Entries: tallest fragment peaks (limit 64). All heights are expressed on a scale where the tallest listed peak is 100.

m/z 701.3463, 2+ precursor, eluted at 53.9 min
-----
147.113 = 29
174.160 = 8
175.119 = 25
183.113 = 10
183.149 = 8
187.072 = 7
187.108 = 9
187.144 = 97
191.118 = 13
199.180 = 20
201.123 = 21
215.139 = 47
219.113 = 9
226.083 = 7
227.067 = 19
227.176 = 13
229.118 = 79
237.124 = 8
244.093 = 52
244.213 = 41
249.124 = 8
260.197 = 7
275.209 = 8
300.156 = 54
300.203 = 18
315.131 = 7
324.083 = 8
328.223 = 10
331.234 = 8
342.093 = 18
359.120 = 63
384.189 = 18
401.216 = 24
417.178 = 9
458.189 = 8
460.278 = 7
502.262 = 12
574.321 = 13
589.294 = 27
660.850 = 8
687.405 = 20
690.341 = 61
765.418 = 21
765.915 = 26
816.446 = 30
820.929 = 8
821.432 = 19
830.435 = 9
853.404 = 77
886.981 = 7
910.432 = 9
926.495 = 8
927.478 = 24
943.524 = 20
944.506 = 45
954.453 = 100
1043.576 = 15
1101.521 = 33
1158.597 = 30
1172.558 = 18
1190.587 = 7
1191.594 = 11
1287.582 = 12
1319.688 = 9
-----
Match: DQDVQELNEALK
Confidence: almost certain
Mods: none; Mass error: -0.2 ppm; Bond coverage: 10 of 11; Protein: Pescadillo homolog (EHI_009860, C4M0Q1); Protein positions: 285-296; Protein's organism: Entamoeba histolytica
Matched peaks:
m/z 147.11: y1
m/z 260.20: y2
m/z 331.23: y3
m/z 460.28: y4
m/z 574.32: y5
m/z 687.41: y6
m/z 816.45: y7
m/z 944.51: y8
m/z 1043.58: y9
m/z 1158.60: y10
m/z 244.09: b2
m/z 359.12: b3
m/z 458.19: b4
m/z 926.50: y8-H2O
m/z 927.48: y8-NH3
m/z 226.08: b2-H2O
m/z 227.07: b2-NH3
m/z 342.09: b3-NH3
m/z 315.13: int(NEA)

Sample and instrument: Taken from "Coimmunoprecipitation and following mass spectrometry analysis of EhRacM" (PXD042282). Sample: Entamoeba histolytica HM-1:IMSS. Experimental condition: strain: HM-1:IMSS; material: trophozoites; genotype: HA-EhRacM overexpression; treatment: DSP crosslinking; medium: BIS medium; extract: anti-HA co-immunoprecipitation eluate. Cleavage enzyme: trypsin. MS instrument: Orbitrap Fusion Lumos.